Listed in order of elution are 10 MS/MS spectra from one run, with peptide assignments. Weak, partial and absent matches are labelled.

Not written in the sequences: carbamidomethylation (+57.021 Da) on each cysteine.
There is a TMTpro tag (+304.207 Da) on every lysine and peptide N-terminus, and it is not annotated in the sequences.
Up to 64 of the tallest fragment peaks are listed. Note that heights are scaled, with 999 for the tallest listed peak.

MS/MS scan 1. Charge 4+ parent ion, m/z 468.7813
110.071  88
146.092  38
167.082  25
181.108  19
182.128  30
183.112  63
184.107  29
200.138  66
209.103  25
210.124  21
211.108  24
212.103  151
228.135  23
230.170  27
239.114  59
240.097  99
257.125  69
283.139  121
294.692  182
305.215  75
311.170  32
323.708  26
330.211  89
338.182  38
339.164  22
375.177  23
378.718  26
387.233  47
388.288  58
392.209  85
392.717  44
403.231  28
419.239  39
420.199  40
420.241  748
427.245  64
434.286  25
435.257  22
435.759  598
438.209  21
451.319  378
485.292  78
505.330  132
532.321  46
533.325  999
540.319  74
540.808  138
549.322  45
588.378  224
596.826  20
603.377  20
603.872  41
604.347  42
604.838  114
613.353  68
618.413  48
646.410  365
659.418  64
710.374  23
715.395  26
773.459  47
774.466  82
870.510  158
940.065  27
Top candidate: DLLQQVPNAHK selected as M+1
ID confidence: high
Next best: n/a
Share of listed intensity explained: 83%
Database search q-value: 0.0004
Ions assigned:
- b(2), 533.325
- b(1), 420.241
- y(5) 2+, 435.759
- y(1), 451.319
- b(3), 646.410
- y(2), 588.378
- y(2) 2+, 294.692
- y(5), 870.510
- internal PN, 212.103
- y(7)-NH3 2+, 540.808
- a(2), 505.330
- internal PNA, 283.139
- y(8)-NH3 2+, 604.838
- y(3) 2+, 330.211
- Imm-H, 110.071
- b(4), 774.466
- y(6) 2+, 485.292
- cleaved tag, 305.215
- internal QQ, 257.125
- y(8) 2+, 613.353
- internal QV-CO, 200.138
- y(3), 659.418
- y(5)-NH3 2+, 427.245
- a(3), 618.413
- y(4) 2+, 387.233
- y(4), 773.459
- y(7) 2+, 549.322
- internal PNAH, 420.199
- internal VPN, 311.170
- internal PN-CO, 184.107
- y(4)-NH3 2+, 378.718
- internal AH, 209.103
- internal QV, 228.135
- internal AH-CO, 181.108

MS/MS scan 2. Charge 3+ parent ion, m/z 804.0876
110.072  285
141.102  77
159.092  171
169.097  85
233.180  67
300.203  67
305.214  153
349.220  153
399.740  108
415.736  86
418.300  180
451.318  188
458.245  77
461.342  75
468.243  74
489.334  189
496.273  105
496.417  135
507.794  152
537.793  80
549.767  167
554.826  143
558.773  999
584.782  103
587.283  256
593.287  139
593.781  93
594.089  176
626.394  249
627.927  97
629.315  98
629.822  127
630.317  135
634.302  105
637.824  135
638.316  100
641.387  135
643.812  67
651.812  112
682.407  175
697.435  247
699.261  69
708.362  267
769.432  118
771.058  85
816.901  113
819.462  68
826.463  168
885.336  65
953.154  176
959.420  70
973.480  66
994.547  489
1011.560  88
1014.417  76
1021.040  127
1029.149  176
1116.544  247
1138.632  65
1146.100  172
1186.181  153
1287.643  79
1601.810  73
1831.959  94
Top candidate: LAHACGSDWIPAGSSGSK selected as M+1
ID confidence: high
Next best: n/a
Share of listed intensity explained: 51%
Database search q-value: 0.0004
Ions assigned:
- b(8) 2+, 558.773
- y(8), 994.547
- Imm-H, 110.072
- b(10) 2+, 708.362
- b(3), 626.394
- b(4), 697.435
- b(8), 1116.544
- b(2), 489.334
- y(1), 451.318
- b(1), 418.300
- y(4), 682.407
- Imm-W, 159.092
- y(6), 826.463
- b(8)-H2O 2+, 549.767
- cleaved tag, 305.214
- b(4) 2+, 349.220
- y(5), 769.432
- b(9) 2+, 651.812
- internal PA, 169.097
- internal PA-CO, 141.102
- a(2), 461.342

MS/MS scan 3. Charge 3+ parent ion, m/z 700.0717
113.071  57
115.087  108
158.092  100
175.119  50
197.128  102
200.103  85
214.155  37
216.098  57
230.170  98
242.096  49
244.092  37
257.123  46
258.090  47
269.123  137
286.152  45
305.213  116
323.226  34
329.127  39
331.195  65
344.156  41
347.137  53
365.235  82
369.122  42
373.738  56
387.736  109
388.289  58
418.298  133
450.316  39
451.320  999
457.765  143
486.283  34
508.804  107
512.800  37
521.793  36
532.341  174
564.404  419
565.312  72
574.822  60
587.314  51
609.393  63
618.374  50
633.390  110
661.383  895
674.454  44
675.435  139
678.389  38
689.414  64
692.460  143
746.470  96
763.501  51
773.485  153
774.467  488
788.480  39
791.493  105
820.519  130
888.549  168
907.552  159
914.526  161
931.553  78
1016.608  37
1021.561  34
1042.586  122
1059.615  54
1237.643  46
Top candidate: INEIRQ[Deamidated]MSGAQIK selected as M+1
ID confidence: fairly high
Next best: n/a
Share of listed intensity explained: 64%
Ions assigned:
- y(1), 451.320
- b(3), 661.383
- b(4), 774.467
- y(2), 564.404
- b(2), 532.341
- y(6), 907.552
- y(3), 692.460
- y(3)-NH3, 675.435
- b(1), 418.298
- y(5), 820.519
- b(6)-NH3, 1042.586
- cleaved tag, 305.213
- a(3), 633.390
- y(4)-NH3, 746.470
- internal AQ, 200.103
- internal SGA, 216.098
- y(4)-NH3 2+, 373.738
- b(6), 1059.615
- internal MSGA, 347.137
- b(7)-NH3 2+, 587.314
- y(4), 763.501
- internal GAQ, 257.123
- internal RQ[Deamidated], 286.152
- y(3)-H2O, 674.454
- internal SGAQ, 344.156
- internal NE, 244.092
- b(6)-NH3 2+, 521.793
- y(7)-NH3, 1021.561

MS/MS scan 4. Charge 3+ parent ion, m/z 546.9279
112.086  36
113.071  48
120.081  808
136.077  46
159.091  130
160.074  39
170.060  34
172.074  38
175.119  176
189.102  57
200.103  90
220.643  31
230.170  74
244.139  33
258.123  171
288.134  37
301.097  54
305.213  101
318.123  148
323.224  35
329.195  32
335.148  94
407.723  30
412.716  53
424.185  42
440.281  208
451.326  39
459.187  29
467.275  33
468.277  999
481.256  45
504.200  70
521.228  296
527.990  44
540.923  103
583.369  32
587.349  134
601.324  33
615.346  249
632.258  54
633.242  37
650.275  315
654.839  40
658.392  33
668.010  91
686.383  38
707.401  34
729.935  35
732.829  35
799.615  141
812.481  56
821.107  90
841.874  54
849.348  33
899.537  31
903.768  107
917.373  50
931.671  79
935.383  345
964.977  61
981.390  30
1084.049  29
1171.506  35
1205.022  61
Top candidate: YFASS[Dehydrated]FEWCR
ID confidence: low
Next best: YFAS[Dehydrated]SFEWCR, very low
Positional isomers that this scan does not fully resolve.
Ions assigned for the leading candidate:
- b(1), 468.277
- Imm-F, 120.081
- y(7)-H2O, 935.383
- y(4), 650.275
- y(3), 521.228
- b(2), 615.346
- a(1), 440.281
- y(1), 175.119
- y(2)-NH3, 318.123
- a(2), 587.349
- Imm-W, 159.091
- prec-H2O 3+, 540.923
- cleaved tag, 305.213
- y(2), 335.148
- y(3)-NH3, 504.200
- y(4)-H2O, 632.258
- Imm-Y, 136.077
- b(3), 686.383
- y(4)-NH3, 633.242
- Imm-R-NH3, 112.086
- y(9), 1171.506
- a(3), 658.392

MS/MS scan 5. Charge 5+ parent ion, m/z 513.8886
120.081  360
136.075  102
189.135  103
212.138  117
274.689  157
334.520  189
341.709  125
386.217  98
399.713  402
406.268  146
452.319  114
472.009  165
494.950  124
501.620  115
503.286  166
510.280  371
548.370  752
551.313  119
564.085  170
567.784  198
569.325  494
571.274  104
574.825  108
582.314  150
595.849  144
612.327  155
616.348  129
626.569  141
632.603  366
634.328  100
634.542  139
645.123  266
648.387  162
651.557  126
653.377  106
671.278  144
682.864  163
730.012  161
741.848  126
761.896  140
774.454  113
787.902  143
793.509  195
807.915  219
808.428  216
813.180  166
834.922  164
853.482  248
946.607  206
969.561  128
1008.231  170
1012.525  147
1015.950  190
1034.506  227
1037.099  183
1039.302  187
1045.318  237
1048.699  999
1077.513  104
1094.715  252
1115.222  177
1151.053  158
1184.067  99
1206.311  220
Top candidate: unidentified

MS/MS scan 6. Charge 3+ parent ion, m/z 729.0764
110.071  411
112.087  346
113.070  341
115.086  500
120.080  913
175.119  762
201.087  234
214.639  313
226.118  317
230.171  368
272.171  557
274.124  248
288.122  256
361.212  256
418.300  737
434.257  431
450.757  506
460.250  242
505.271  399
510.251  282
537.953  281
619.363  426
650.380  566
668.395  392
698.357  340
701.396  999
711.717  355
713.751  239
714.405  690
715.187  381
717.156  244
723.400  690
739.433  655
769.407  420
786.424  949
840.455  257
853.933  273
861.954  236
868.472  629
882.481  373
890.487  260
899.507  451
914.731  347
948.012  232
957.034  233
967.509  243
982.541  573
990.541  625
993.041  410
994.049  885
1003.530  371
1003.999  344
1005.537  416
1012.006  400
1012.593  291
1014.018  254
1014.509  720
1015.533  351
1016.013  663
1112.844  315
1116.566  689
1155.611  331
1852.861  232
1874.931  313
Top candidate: IYSAERFLIATGERPR selected as M+2
ID confidence: fairly high
Next best: n/a
Share of listed intensity explained: 32%
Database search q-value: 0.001
Ions assigned:
- y(7), 786.424
- Imm-F, 120.080
- y(1), 175.119
- b(1), 418.300
- b(4), 739.433
- b(5), 868.472
- b(3)-H2O, 650.380
- y(2), 272.171
- y(8), 899.507
- b(3), 668.395
- y(8)-NH3, 882.481
- Imm-R-NH3, 112.087
- y(6)-NH3, 698.357
- y(3) 2+, 214.639
- y(9), 1012.593
- internal SAE, 288.122
- b(14)-NH3 2+, 948.012

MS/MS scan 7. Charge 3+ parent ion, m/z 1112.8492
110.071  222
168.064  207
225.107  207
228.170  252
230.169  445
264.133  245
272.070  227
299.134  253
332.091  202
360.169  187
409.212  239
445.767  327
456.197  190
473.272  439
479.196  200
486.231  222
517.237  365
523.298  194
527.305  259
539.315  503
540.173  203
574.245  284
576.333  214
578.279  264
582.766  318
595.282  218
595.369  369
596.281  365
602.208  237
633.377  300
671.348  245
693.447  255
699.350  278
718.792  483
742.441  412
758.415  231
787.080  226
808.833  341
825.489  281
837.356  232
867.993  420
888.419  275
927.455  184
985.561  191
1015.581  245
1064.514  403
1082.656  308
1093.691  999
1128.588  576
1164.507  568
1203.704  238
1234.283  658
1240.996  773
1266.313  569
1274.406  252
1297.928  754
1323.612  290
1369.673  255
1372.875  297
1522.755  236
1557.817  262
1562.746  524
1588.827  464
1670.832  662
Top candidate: AYCYNGMCQYYDAQCQVIFGSK selected as M+2
ID confidence: fairly high
Next best: n/a
Share of listed intensity explained: 12%
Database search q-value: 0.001
Ions assigned:
- b(7), 1164.507
- b(2), 539.315
- y(4), 742.441
- y(3), 595.369
- y(7), 1082.656
- b(3), 699.350
- a(3), 671.348

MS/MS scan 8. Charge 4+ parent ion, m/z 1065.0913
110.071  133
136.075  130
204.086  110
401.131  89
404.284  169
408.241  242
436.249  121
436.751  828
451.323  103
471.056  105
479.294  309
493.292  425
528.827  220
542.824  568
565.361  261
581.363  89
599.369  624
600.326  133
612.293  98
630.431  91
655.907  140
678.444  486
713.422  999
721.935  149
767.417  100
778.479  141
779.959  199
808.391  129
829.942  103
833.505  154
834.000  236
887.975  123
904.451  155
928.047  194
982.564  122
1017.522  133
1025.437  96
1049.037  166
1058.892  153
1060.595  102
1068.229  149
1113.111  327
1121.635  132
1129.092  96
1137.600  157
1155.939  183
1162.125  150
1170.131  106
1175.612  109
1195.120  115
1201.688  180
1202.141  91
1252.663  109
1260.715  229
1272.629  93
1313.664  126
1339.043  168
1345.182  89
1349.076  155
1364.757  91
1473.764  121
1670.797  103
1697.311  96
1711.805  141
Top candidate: IYPHGLVLLDLQSYDGDAQGKEEIDSILNK selected as M+1
ID confidence: high
Next best: n/a
Share of listed intensity explained: 53%
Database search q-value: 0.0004
Ions assigned:
- b(10) 2+, 713.422
- b(5) 2+, 436.751
- b(8) 2+, 599.369
- b(7) 2+, 542.824
- y(3), 678.444
- b(6) 2+, 493.292
- y(15) 2+, 1113.111
- y(2), 565.361
- b(4) 2+, 408.241
- b(12) 2+, 834.000
- b(26) 3+, 1155.939
- y(16)-NH3 2+, 1162.125
- b(9) 2+, 655.907
- Imm-H, 110.071
- Imm-Y, 136.075
- y(12)-H2O 2+, 982.564
- y(21) 2+, 1473.764
- y(1), 451.323
- prec-NH3 4+, 1060.595
- b(18)-H2O 2+, 1129.092
- y(9), 1364.757
- b(19) 2+, 1202.141
- b(2), 581.363

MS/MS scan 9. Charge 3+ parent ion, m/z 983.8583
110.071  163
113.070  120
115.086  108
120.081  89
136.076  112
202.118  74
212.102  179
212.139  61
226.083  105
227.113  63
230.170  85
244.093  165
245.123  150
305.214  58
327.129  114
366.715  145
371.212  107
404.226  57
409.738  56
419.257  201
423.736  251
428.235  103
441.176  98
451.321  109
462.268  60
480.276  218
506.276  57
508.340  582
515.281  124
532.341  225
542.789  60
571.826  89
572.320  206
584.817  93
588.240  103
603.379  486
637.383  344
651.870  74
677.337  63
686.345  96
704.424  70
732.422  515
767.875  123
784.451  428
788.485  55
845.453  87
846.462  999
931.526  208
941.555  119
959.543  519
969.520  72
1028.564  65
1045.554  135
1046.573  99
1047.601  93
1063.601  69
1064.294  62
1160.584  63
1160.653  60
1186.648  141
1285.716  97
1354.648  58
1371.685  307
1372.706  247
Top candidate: NLAENISRVLYPNDNFFEGK selected as M+1
ID confidence: medium
Next best: NLAENISRVLYPN[Deamidated]DNFFEGK, very low
Deamidation and a 13C precursor both add about 1 Da.
Ions assigned for the leading candidate:
- b(5), 846.462
- y(2), 508.340
- b(6), 959.543
- b(4), 732.422
- b(3), 603.379
- y(4), 784.451
- y(3), 637.383
- y(9), 1371.685
- b(2), 532.341
- y(5), 931.526
- b(1), 419.257
- internal PN, 212.102
- internal EN, 244.093
- y(6), 1045.554
- y(10) 2+, 767.875
- internal PND, 327.129
- Imm-Y, 136.076
- y(1), 451.321
- internal EN-H2O, 226.083
- internal PNDNF, 588.240
- b(7), 1046.573
- internal PNDN, 441.176
- y(9) 2+, 686.345
- Imm-F, 120.081
- a(4), 704.424
- b(7)-H2O, 1028.564
- y(7), 1160.584
- y(9)-H2O 2+, 677.337
- y(9)-NH3, 1354.648
- cleaved tag, 305.214

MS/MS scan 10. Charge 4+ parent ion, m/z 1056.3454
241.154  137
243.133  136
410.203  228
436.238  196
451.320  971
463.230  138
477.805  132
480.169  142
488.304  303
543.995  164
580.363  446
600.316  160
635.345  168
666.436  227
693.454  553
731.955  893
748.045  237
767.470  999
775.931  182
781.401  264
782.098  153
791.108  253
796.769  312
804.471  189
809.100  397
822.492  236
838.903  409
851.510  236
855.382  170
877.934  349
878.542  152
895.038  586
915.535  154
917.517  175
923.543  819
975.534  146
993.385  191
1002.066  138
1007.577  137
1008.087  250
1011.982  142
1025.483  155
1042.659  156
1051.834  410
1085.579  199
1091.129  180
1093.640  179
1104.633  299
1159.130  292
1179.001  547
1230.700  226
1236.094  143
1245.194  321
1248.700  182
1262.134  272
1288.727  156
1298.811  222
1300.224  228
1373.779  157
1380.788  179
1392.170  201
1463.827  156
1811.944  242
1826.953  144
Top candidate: ELKPVGVMAPASGPASTDAVSALLEQTAVELEK selected as M+1
ID confidence: fairly high
Next best: n/a
Share of listed intensity explained: 47%
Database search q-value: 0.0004
Ions assigned:
- b(9) 2+, 767.470
- y(1), 451.320
- b(8) 2+, 731.955
- b(13) 2+, 923.543
- b(12) 2+, 895.038
- y(3), 693.454
- y(2), 580.363
- prec-NH3 4+, 1051.834
- b(18) 2+, 1159.130
- b(15) 2+ isotope, 1008.087
- b(11) 2+, 851.510
- y(4), 822.492
- internal PASGP, 410.203
- b(7) 2+, 666.436
- y(4)-H2O, 804.471
- y(7), 1093.640
- y(14) 2+, 917.517
- y(10), 1463.827
- y(16)-NH3 2+, 1002.066
- b(15) 2+, 1007.577
- internal LE, 243.133

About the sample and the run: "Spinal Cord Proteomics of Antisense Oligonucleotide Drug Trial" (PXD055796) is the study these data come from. The sample was obtained from Homo sapiens. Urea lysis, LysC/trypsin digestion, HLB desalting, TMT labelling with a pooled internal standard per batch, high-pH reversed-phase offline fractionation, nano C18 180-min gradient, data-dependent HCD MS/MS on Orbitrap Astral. Sample conditions: run type: fraction series; material: spinal cord tissue; extract: high-pH reversed-phase peptide fraction; fraction: 05. The peptides result from digestion with trypsin. Data were collected with HCD fragmentation on Orbitrap Astral.